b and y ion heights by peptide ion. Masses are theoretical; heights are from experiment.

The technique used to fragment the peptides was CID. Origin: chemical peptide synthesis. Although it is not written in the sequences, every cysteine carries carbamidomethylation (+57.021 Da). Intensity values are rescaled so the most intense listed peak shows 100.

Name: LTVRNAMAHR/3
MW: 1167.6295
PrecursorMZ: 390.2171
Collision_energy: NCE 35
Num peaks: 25
156.593 1 y2++
175.119 4 y1
192.111 2 y3++
215.139 7 b2
235.658 1 b4++
257.631 4 y4++
293.150 3 y5++
312.178 8 y2
314.207 8 b3
328.198 5 b6++
350.171 1 y6++
383.215 37 y3
428.222 6 y7++
429.237 1 b8++
470.309 2 b4
477.756 100 y8++
497.766 2 b9++
514.255 9 y4
528.280 60 y9++
584.352 2 b5
585.293 1 y5
655.389 8 b6
699.336 1 y6
786.429 2 b7
857.466 1 b8

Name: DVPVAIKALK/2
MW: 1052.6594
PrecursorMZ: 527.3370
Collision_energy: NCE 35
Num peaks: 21
215.103 2 b2
260.197 1 y2
312.155 1 b3
322.229 1 y6++
331.234 1 y3
371.763 1 y7++
397.742 1 b8++
411.224 4 b4
420.289 100 y8++
454.284 1 b9++
459.329 1 y4
469.823 8 y9++
482.261 1 b5
572.413 1 y5
595.345 1 b6
643.450 4 y6
723.440 1 b7
742.519 2 y7
794.477 1 b8
839.571 13 y8
907.561 1 b9

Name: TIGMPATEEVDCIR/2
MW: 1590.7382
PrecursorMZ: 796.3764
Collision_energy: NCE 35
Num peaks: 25
272.160 11 b3
288.203 2 y2
403.201 6 b4
448.234 3 y3
500.254 2 b5
511.235 1 y8++
563.261 6 y4
571.291 1 b6
595.280 38 y10++
660.800 4 y11++
662.329 8 y5
672.339 2 b7
689.310 17 y12++
745.853 4 y13++
791.372 1 y6
920.414 6 y7
930.424 3 b9
1021.462 8 y8
1029.492 2 b10
1092.499 4 y9
1144.519 5 b11
1189.552 100 y10
1320.592 1 y11
1377.614 12 y12
1417.634 4 b13

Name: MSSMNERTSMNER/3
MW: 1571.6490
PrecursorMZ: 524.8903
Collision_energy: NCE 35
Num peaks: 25
175.119 1 y1
219.080 6 b2
275.126 1 y4++
304.162 1 y2
306.112 1 b3
369.166 1 y6++
418.204 1 y3
447.217 2 y7++
469.197 2 b8++
511.738 3 y8++
549.245 2 y4
551.195 1 b5
568.759 10 y9++
578.233 1 b10++
634.280 9 y10++
636.277 2 y5
677.796 56 y11++
680.238 1 b6
699.776 1 b12++
721.312 100 y12++
737.325 1 y6
836.339 1 b7
893.426 1 y7
1024.419 1 b9
1267.552 1 y10

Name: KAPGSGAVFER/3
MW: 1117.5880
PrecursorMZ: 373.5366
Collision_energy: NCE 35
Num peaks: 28
149.100 1 b3++
152.584 1 y2++
175.119 1 y1
200.139 1 b2
221.126 1 b5++
226.119 18 y3++
249.637 1 b6++
275.653 35 y4++
285.156 24 b7++
297.192 1 b3
304.162 9 y2
334.690 82 b8++
339.682 2 y6++
354.214 1 b4
383.198 1 y7++
408.224 12 b9++
411.709 1 y8++
441.246 2 b5
451.230 100 y3
460.235 2 y9++
472.745 2 b10++
498.267 9 b6
550.298 23 y4
569.304 39 b7
621.336 1 y5
668.373 8 b8
678.357 1 y6
815.441 1 b9

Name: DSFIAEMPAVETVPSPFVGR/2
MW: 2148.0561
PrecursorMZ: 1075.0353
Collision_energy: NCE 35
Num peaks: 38
331.209 1 y3
350.135 1 b3
463.219 2 b4
478.277 1 y4
534.256 2 b5
575.330 5 y5
594.325 1 y11++
662.362 3 y6
663.298 8 b6
678.370 1 y13++
743.890 2 y14++
759.415 100 y7
794.339 16 b7
808.411 1 y15++
858.483 11 y8
891.392 1 b8
900.472 2 y17++
959.531 11 y9
962.429 2 b9
1017.522 3 y19++
1061.497 9 b10
1088.573 19 y10
1187.642 4 y11
1190.540 6 b11
1258.679 2 y12
1291.588 5 b12
1355.732 62 y13
1390.656 15 b13
1486.772 9 y14
1487.709 9 b14
1574.741 1 b15
1615.815 3 y15
1671.793 1 b16
1686.852 3 y16
1799.936 1 y17
1818.862 1 b17
1917.930 1 b18
1974.952 1 b19

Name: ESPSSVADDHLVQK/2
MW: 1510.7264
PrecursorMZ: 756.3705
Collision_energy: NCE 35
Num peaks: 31
275.171 4 y2
314.135 1 b3
374.240 9 y3
401.167 2 b4
427.722 1 y7++
463.241 2 y8++
487.324 8 y4
488.199 3 b5
512.775 1 y9++
556.291 5 y10++
587.267 7 b6
599.807 3 y11++
619.288 1 b12++
624.383 21 y5
648.333 100 y12++
658.304 3 b7
683.318 4 b13++
691.849 16 y13++
739.410 25 y6
773.331 2 b8
854.437 26 y7
888.358 6 b9
925.474 67 y8
1024.542 12 y9
1025.417 11 b10
1111.574 10 y10
1138.501 8 b11
1198.606 4 y11
1237.570 14 b12
1295.659 5 y12
1365.628 7 b13